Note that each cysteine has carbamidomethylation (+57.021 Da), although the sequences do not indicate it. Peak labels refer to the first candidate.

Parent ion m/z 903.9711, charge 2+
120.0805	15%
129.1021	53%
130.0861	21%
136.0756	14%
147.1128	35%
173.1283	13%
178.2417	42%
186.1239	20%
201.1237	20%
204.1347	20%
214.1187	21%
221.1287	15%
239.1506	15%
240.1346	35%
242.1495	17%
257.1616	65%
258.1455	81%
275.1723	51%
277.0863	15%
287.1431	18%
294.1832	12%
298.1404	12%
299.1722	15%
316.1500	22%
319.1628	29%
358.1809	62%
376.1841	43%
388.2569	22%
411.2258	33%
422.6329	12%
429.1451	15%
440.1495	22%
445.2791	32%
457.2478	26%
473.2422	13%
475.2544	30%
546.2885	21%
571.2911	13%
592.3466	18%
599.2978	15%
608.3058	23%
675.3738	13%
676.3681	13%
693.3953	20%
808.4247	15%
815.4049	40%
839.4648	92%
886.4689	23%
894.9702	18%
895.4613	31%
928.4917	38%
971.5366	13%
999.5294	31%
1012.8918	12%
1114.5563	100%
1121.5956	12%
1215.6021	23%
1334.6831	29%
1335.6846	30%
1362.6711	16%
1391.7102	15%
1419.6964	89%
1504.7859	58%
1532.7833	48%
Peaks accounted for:
1114.5563: b10
1419.6964: b13
258.1455: y2-NH3
257.1616: y2-H2O
1504.7859: a14
129.1021: y1-H2O
275.1723: y2
1532.7833: b14
815.4049: b7
928.4917: b8
147.1128: y1
445.2791: y4
895.4613: prec-NH3++
999.5294: b9
1335.6846: a12 M+1
1334.6831: a12
608.3058: b11++
1215.6021: b11
388.2569: y3
130.0861: y1-NH3
693.3953: y6
201.1237: b2
894.9702: prec-H2O++
592.3466: y5
242.1495: IQ internal
1362.6711: b12
599.2978: b11-H2O++
299.1722: GIQ internal
120.0805: immonium F
808.4247: y7
971.5366: a9
676.3681: y6-NH3
173.1283: a2
298.1404: b3-NH3
1121.5956: y10
Proposed peptide: LSNSRQEIADTFGIQK
ID confidence: high, 99%
Elemental formula: C77H127N23O27
Calculated monoisotopic mass: 1805.9272 Da
Explained intensity: 61%
Backbone bonds with an ion: 11 of 15
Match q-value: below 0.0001
Precursor neutral mass: 1805.928 Da
Order taken from the database: L1-S2, N3-Q6

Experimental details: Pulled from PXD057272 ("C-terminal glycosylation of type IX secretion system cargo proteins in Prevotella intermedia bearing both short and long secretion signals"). This sample is of Prevotella intermedia ATCC 25611 = DSM 20706 origin. Sample details: strain: ATCC 25611; medium: brain-heart infusion and tryptic soy broth with hemin, vitamin K and cysteine; time: 24 h growth. Protease for the digest: trypsin. Instrument for these spectra: Orbitrap Fusion Lumos.